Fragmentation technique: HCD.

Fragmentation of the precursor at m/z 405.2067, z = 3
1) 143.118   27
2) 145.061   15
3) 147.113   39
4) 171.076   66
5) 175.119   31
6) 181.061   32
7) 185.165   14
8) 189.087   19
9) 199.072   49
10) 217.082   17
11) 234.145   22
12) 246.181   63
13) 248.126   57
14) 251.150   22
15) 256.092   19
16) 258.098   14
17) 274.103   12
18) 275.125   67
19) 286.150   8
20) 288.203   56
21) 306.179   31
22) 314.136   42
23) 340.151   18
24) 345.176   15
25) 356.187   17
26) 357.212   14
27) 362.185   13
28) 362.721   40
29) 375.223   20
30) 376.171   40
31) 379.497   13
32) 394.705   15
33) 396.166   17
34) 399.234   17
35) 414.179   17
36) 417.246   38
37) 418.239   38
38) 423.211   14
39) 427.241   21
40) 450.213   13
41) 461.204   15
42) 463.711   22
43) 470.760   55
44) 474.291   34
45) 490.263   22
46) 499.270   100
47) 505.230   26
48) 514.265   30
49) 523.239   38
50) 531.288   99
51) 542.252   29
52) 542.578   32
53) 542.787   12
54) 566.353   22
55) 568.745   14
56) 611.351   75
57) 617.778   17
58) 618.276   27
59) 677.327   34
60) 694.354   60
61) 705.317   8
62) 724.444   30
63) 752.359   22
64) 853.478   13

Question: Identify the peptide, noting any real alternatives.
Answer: ESGSEIHVEVK [very high, 99%]

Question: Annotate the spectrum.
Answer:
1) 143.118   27 ?
2) 145.061   15 ?
3) 147.113   39 y1
4) 171.076   66 ?
5) 175.119   31 ?
6) 181.061   32 ?
7) 185.165   14 ?
8) 189.087   19 a2
9) 199.072   49 b2-18
10) 217.082   17 b2
11) 234.145   22 ?
12) 246.181   63 y2
13) 248.126   57 ?
14) 251.150   22 ?
15) 256.092   19 b3-18
16) 258.098   14 ?
17) 274.103   12 b3
18) 275.125   67 ?
19) 286.150   8 ?
20) 288.203   56 ?
21) 306.179   31 y5^2+
22) 314.136   42 ?
23) 340.151   18 ?
24) 345.176   15 ?
25) 356.187   17 ?
26) 357.212   14 y3-18
27) 362.185   13 ?
28) 362.721   40 y6^2+
29) 375.223   20 y3
30) 376.171   40 ?
31) 379.497   13 ?
32) 394.705   15 ?
33) 396.166   17 ?
34) 399.234   17 ?
35) 414.179   17 ?
36) 417.246   38 ?
37) 418.239   38 y7-18^2+
38) 423.211   14 ?
39) 427.241   21 y7^2+
40) 450.213   13 ?
41) 461.204   15 ?
42) 463.711   22 ?
43) 470.760   55 y8^2+
44) 474.291   34 y4
45) 490.263   22 y9-18^2+
46) 499.270   100 y9^2+
47) 505.230   26 ?
48) 514.265   30 ?
49) 523.239   38 ?
50) 531.288   99 ?
51) 542.252   29 ?
52) 542.578   32 ?
53) 542.787   12 y10^2+
54) 566.353   22 ?
55) 568.745   14 ?
56) 611.351   75 y5
57) 617.778   17 ?
58) 618.276   27 ?
59) 677.327   34 ?
60) 694.354   60 ?
61) 705.317   8 ?
62) 724.444   30 ?
63) 752.359   22 ?
64) 853.478   13 y7